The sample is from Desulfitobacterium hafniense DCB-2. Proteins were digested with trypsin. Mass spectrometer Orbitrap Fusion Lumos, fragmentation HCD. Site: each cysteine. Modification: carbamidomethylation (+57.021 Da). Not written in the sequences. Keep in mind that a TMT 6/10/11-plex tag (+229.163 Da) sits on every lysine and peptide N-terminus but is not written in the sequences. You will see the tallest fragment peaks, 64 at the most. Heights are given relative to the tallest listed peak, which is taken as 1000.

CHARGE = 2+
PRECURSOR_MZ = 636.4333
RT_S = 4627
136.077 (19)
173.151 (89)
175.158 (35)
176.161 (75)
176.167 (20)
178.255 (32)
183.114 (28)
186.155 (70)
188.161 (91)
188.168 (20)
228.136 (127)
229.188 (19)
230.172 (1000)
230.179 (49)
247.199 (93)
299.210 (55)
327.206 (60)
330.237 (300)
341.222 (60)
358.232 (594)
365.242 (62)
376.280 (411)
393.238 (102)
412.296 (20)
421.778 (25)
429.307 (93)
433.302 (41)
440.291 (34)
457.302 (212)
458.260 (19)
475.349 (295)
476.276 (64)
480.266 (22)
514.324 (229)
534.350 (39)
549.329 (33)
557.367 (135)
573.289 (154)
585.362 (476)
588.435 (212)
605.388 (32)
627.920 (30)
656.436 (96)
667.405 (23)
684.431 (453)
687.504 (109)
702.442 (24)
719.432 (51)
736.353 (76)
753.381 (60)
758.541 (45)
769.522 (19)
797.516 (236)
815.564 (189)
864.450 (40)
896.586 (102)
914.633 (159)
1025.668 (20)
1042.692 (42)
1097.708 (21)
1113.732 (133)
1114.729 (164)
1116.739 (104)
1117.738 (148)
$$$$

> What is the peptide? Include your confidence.
QVGAVIVK 99%

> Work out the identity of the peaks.
230.172 tag ion, 358.232 b1, 585.362 b4, 684.431 b5, 376.280 y1, 330.237 a1, 475.349 y2, 797.516 b6, 514.324 b3, 457.302 b2, 588.435 y3, 815.564 y6, 914.633 y7, 557.367 a4, 228.136 int VGA, 687.504 y4, 896.586 b7, 656.436 a5, 429.307 a2, 327.206 int VGAV, 341.222 int GAVI, 758.541 y5, 627.920 parent-NH3++, 667.405 b5-NH3, 769.522 a6

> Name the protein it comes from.
CMP/dCMP deaminase zinc-binding (Dhaf_4824, B8FZ67), residues 30 to 37.

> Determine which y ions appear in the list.
y1, y2, y3, y4, y5, y6 and y7.